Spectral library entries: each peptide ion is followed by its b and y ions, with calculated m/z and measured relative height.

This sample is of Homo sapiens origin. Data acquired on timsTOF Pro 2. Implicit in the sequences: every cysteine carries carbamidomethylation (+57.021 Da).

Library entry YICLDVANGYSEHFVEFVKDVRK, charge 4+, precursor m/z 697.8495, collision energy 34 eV
277.155 = 658 "b_2+" | 402.282 = 999 "y_3+" | 437.185 = 430 "b_3+" | 517.309 = 267 "y_4+" | 550.269 = 346 "b_4+" | 560.330 = 564 "y_9++" | 645.404 = 311 "y_5+" | 665.296 = 435 "b_5+" |
744.473 = 445 "y_6+" | 810.431 = 529 "y_13++" | 891.541 = 435 "y_7+" | 891.962 = 509 "y_14++" | 920.473 = 935 "y_15++" | 949.445 = 415 "b_8+" | 977.495 = 425 "y_16++" | 1006.466 = 317 "b_9+" |
1013.013 = 445 "y_17++" | 1020.584 = 262 "y_8+" | 1062.547 = 346 "y_18++" | 1119.652 = 213 "y_9+" | 1120.061 = 287 "y_19++" | 1176.603 = 119 "y_20++" | 1243.589 = 336 "b_21++"

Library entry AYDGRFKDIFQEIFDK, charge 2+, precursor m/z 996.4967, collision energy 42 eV
409.208 = 553 "y_3+" | 522.292 = 924 "y_4+" | 779.393 = 574 "y_6+" | 838.421 = 595 "b_7+" | 926.462 = 999 "y_7+" | 953.448 = 563 "b_8+" | 1039.546 = 755 "y_8+" | 1066.532 = 680 "b_9+" |
1154.573 = 521 "y_9+" | 1583.785 = 617 "b_13+"

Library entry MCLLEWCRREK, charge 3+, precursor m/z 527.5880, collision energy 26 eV
292.078 = 563 "b_2+" | 405.162 = 617 "b_3+" | 467.737 = 465 "y_6++" | 532.259 = 691 "y_7++" | 588.358 = 387 "y_4+" | 588.801 = 798 "y_8++" | 645.343 = 999 "y_9++" | 717.826 = 627 "b_10++" |
725.358 = 646 "y_10++" | 934.468 = 593 "y_6+"

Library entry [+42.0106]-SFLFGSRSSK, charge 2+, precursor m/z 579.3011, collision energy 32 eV
277.118 = 278 "b_2+" | 390.202 = 327 "b_3+" | 477.278 = 267 "y_4+" | 537.271 = 132 "b_4+" | 564.310 = 189 "y_5+" | 594.292 = 159 "b_5+" | 621.331 = 745 "y_6+" | 768.400 = 999 "y_7+" |
881.484 = 435 "y_8+" | 1011.489 = 159 "b_9+"

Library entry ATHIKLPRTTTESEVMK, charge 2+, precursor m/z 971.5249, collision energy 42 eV
423.235 = 999 "b_4+" | 506.264 = 604 "y_4+" | 593.296 = 552 "y_5+" | 1278.636 = 89 "y_11+" | 1436.786 = 604 "b_13+"

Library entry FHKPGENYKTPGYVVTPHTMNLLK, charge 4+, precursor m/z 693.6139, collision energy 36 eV
285.135 = 557 "b_2+" | 413.230 = 327 "b_3+" | 477.266 = 999 "y_8++" | 487.230 = 788 "b_8++" | 487.324 = 428 "y_4+" | 527.789 = 807 "y_9++" | 551.277 = 327 "b_9++" | 577.324 = 543 "y_10++" |
601.801 = 716 "b_10++" | 618.364 = 331 "y_5+" | 626.858 = 658 "y_11++" | 650.328 = 312 "b_11++" | 678.838 = 543 "b_12++" | 696.346 = 288 "b_6+" | 708.389 = 547 "y_12++" | 719.412 = 514 "y_6+" |
760.370 = 399 "b_13++" | 785.427 = 120 "y_14++" | 809.904 = 528 "b_14++" | 810.389 = 490 "b_7+" | 835.950 = 432 "y_15++" | 856.471 = 461 "y_7+" | 909.962 = 327 "b_16++" | 953.524 = 384 "y_8+" |
973.453 = 154 "b_8+" | 1054.571 = 250 "y_9+" | 1101.548 = 255 "b_9+" | 1153.640 = 279 "y_10+" | 1180.109 = 403 "y_21++" | 1202.595 = 240 "b_10+" | 1252.708 = 375 "y_11+"

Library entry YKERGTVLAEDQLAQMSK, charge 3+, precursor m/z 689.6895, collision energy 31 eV
417.727 = 594 "b_7++" | 460.729 = 606 "y_8++" | 474.269 = 127 "b_8++" | 493.244 = 164 "y_4+" | 509.788 = 831 "b_9++" | 560.769 = 479 "y_10++" | 564.281 = 999 "y_5+" | 574.309 = 82 "b_10++" |
617.311 = 377 "y_11++" | 631.822 = 544 "b_11++" | 677.365 = 561 "y_6+" | 695.852 = 581 "b_12++" | 735.378 = 135 "b_6+" | 752.394 = 446 "b_13++" | 787.912 = 180 "b_14++" | 805.424 = 426 "y_7+" |
823.930 = 602 "y_15++" | 834.447 = 315 "b_7+" | 851.942 = 733 "b_15++" | 920.451 = 491 "y_8+" | 947.531 = 217 "b_8+" | 960.978 = 364 "b_17++" | 1018.568 = 221 "b_9+" | 1049.493 = 528 "y_9+" |
1120.530 = 503 "y_10+" | 1147.611 = 491 "b_10+" | 1233.614 = 381 "y_11+" | 1262.638 = 45 "b_11+" | 1503.780 = 180 "b_13+"